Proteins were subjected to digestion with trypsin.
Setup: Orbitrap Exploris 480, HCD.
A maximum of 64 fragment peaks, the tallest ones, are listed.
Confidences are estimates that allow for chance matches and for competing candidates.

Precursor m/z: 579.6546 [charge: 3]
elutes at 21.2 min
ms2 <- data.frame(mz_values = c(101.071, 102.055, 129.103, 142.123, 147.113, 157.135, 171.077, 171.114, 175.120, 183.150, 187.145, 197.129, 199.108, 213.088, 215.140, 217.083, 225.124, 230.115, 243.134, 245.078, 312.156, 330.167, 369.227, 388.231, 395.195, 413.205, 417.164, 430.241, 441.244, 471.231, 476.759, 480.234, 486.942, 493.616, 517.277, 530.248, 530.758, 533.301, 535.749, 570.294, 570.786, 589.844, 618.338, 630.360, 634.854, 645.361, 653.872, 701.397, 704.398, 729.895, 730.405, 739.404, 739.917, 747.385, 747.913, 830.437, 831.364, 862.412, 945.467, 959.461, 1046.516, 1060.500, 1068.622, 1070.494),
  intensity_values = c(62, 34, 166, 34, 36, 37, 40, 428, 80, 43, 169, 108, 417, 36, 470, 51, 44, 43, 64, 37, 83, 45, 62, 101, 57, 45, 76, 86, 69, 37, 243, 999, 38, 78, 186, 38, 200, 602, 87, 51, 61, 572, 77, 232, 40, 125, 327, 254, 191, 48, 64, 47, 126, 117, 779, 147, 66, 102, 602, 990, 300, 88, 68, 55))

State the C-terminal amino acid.
Residue: arginine (R).

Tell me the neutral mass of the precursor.
The value is 1735.942 Da, the product of (m/z − 1.00728) and 3.

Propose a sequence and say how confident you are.
EISTQILAQNGGRPPR
Certainty: 0.99

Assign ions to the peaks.
175.12  y1
369.23  y3
441.24  y8^2
476.76  y9^2
533.30  y10^2
589.84  y11^2
653.87  y12^2
704.40  y13^2
747.91  y14^2
243.13  b2
330.17  b3
645.36  y12-17^2
739.40  y14-17^2
225.12  b2-18
312.16  b3-18
413.21  b4-18
102.06  a1
215.14  a2
101.07  imm. Q
Likely interfering peptide: ITDEALEAAAR (2+), giving y4 388.23, y5 517.28, b5 530.25, y6 630.36, y7 701.40, y8 830.44, y9 945.47, y10 1046.52